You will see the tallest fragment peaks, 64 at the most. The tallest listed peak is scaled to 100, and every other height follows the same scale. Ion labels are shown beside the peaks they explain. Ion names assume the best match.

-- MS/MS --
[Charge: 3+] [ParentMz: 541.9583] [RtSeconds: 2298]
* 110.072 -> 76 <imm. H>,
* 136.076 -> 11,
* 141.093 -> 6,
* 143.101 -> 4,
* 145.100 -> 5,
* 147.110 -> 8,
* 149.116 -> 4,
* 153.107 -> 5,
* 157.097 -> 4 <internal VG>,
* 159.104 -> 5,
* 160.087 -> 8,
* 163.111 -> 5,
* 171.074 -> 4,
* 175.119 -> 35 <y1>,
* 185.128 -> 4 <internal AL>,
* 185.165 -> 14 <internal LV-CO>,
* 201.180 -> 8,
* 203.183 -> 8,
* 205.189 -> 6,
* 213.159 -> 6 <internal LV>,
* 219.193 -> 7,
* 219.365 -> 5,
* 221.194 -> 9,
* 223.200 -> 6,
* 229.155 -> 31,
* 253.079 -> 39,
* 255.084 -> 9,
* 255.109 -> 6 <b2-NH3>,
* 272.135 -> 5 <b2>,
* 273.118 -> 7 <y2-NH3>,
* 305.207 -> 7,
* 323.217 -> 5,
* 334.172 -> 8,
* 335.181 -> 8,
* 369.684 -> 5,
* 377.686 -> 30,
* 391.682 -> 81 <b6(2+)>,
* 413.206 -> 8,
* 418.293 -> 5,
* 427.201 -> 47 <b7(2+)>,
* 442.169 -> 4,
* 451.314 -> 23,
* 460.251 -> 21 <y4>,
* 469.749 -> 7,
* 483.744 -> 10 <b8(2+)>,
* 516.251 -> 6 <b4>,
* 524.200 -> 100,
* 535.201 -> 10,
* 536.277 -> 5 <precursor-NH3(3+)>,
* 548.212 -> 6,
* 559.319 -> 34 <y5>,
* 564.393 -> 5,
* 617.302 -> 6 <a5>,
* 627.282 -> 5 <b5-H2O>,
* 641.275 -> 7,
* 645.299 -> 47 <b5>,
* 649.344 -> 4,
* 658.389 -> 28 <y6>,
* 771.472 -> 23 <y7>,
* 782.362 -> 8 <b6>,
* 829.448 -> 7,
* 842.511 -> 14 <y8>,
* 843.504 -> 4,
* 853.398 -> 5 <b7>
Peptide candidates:
1. DRPFEHALVVGIDR: almost certain, 99%
Formula: C72H114N22O21
Error: +0.1 ppm
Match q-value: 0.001
Source protein: Large ribosomal subunit protein eL27 (C7M84_024997, A0A423TZJ9)
Location: 35-48

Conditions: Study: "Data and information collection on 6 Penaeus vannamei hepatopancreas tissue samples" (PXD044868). Sampled organism(s): Penaeus vannamei. Sample details: material: hepatopancreas; treatment: white spot syndrome virus infection; time: 12 h post infection. Proteins were subjected to digestion with trypsin. Data acquired on Q Exactive HF.